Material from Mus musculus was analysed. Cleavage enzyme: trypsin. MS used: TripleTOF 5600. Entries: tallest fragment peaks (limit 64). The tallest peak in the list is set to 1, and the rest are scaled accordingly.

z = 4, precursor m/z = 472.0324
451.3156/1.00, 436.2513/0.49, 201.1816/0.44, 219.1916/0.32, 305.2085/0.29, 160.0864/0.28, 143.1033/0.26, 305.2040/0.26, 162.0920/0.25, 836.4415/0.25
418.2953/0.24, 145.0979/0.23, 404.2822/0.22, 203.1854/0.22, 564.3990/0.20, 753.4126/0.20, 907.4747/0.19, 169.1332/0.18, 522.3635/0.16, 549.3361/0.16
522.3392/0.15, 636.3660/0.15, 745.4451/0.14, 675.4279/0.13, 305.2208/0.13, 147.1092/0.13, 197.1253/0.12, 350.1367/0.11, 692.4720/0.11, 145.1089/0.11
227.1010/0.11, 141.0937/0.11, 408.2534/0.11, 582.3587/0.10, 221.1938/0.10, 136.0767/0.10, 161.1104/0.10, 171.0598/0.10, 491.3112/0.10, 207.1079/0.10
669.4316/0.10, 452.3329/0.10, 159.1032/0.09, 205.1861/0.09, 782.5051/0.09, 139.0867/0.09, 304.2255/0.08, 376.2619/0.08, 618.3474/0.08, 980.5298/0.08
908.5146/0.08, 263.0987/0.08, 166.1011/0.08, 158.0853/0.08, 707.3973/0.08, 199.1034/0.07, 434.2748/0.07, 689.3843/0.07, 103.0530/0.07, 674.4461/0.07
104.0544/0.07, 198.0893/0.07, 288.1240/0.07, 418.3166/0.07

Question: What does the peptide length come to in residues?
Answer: Length: 12 residues.

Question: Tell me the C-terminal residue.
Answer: Lysine, symbol K.

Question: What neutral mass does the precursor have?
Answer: It is 1884.100 Da, since (m/z − 1.00728) × 4 gives that value.

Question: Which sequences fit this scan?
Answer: {"[+304.2054]-MISAEAPVLFAK[+304.2054]": 0.99}

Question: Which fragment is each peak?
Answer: {"104.0544": "imm M", "305.2085": "tag ion", "408.2534": "a1", "436.2513": "b1", "451.3156": "y1", "522.3635": "y2", "549.3361": "b2", "618.3474": "b3-H2O", "636.3660": "b3", "669.4316": "y3", "689.3843": "b4-H2O", "707.3973": "b4", "782.5051": "y4", "836.4415": "b5", "907.4747": "b6"}

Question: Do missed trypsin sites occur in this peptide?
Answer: No site was missed.